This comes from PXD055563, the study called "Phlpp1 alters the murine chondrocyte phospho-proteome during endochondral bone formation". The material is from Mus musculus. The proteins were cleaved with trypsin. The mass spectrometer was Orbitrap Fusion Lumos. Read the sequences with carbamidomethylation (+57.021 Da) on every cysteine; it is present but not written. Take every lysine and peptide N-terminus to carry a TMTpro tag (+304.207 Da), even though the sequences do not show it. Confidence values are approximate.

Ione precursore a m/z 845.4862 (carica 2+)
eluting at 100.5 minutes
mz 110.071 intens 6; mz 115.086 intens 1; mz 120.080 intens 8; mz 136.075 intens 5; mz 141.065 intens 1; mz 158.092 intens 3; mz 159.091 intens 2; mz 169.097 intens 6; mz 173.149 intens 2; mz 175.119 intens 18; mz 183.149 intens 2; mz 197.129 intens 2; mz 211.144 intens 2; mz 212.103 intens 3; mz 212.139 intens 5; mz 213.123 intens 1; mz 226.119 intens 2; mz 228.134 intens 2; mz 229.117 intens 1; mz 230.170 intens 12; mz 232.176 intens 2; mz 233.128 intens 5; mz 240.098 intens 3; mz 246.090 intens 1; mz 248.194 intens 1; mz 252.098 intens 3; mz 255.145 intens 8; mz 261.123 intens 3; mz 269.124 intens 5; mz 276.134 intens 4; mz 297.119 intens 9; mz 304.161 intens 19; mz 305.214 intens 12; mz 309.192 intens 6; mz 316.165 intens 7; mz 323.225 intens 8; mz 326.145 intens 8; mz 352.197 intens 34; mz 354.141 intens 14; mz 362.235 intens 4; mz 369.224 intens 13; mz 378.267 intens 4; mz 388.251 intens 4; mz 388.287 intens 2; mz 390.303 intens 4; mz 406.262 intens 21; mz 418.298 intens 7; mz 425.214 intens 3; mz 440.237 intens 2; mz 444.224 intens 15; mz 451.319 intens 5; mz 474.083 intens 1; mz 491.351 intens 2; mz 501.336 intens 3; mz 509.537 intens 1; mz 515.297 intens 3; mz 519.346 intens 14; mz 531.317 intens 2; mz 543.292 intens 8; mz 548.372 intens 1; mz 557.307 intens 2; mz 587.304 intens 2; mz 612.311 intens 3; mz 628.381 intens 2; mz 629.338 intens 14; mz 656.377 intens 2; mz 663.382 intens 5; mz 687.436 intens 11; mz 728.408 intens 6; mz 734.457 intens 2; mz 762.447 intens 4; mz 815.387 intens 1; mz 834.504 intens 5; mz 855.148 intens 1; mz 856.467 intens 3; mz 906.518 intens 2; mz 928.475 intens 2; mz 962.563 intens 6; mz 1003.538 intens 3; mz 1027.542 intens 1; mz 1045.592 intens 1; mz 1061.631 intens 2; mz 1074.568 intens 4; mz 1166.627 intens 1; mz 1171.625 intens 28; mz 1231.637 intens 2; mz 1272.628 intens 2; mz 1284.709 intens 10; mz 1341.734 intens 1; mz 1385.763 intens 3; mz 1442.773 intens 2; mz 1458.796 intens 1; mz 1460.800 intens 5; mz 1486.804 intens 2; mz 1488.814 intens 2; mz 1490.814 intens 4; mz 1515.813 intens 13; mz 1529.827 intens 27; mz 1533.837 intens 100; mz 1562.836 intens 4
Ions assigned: y1 175.119, y3 369.224, y5 629.338, y6 728.408, y7 856.467, y8 1003.538, y9 1074.568, y10 1171.625, y11 1284.709, b1 406.262, b2 519.346, b4 687.436, b5 834.504, b6 962.563, b7 1061.631, y1-NH3 158.092, y2-NH3 255.145, y3-NH3 352.197, y5-NH3 612.311, b2-H2O 501.336, a1 378.267, a2 491.351, int(PAF) 316.165, int(PAFQ) 444.224, int(PAFQV) 543.292, Imm-F 120.080, Imm-Y 136.075, intact tag 305.214
Leading candidate: TLPAFQVPYPPR
Probability correct: 99%
Alternatives: none
Formula: C75[13C]7H125N17[15N]2O19
Calculated mass: 1688.9575 Da
Precursor mass error: +0.2 ppm
Matched intensity: 42%
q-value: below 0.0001
Order taken from the database: P8-Y9